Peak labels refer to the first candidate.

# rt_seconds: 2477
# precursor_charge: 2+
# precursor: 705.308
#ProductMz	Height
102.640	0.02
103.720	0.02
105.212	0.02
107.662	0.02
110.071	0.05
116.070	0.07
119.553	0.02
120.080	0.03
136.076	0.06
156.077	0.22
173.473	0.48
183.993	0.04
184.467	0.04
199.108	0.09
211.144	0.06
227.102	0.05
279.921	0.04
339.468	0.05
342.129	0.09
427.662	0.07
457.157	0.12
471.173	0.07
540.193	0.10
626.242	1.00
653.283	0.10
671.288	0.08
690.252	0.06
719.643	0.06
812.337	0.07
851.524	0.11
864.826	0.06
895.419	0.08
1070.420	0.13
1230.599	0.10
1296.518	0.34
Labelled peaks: 156.077 is y1 +H | 626.242 is y5 | 1070.420 is y9 | 1296.518 is y11 +PE | 211.144 is b2 +LP | 671.288 is b6 | 653.283 is b6-H2O | 199.108 is int PE-CO | 227.102 is int PE | 342.129 is int PED | 457.157 is int PEDD | 471.173 is int PDEE | 110.071 is imm. H
Likeliest peptide: LPEDDTIPDEEH
Posterior probability: 99%
Elemental formula: C59H88N14O26
Bond coverage: 6 of 11
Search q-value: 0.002
Protein match: Exportin-2 (CSE1L, P55060)
Protein positions: 878-889
Species: Homo sapiens
Neutral mass: 1408.601 Da
Residues the ladder does not order: D4-T6, P8-E11

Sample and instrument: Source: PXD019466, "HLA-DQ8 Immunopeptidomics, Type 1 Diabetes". organism=Homo sapiens. Recorded for this sample: material: B lymphoblastoid cells (EBV-transformed), HLA-DQ8 immunopurified peptides; extract: anti-HLA-DQ immunoaffinity, acid elution. Enzyme: none (no digestion step). Instrument used: Orbitrap Fusion.